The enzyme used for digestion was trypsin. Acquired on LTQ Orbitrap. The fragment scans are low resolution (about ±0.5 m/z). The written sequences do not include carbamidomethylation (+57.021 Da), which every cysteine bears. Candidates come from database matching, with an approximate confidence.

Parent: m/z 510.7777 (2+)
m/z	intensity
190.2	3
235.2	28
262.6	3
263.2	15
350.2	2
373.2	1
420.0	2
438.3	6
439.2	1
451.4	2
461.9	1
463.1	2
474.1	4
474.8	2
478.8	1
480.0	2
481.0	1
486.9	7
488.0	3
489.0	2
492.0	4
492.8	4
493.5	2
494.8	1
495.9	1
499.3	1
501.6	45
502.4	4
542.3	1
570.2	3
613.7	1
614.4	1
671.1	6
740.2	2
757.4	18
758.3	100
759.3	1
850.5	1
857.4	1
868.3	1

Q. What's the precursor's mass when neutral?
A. 1019.541 Da [(m/z − 1.00728) × 2].

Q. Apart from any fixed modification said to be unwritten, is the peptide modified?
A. Yes, it carries a heavy SILAC label on K9.

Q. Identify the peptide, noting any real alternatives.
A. YVSGYGLQK[Label:13C(6)]
Confidence in the match: almost certain

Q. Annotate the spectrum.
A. a2 at 235.2, b2 or y2-H2O at 263.2, b3 at 350.2, y4 at 451.4, precursor-H2O²⁺ at 501.6, b5 at 570.2, y7 at 758.3, y7 13C at 759.3

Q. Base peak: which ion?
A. m/z 758.3 is assigned as y7, that is, the last 7 residues (SGYGLQK), charge 1+.

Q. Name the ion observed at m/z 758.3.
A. For m/z 758.3, the assignment is y7: the last 7 residues (SGYGLQK), charge 1+.

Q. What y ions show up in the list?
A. y4 and y7.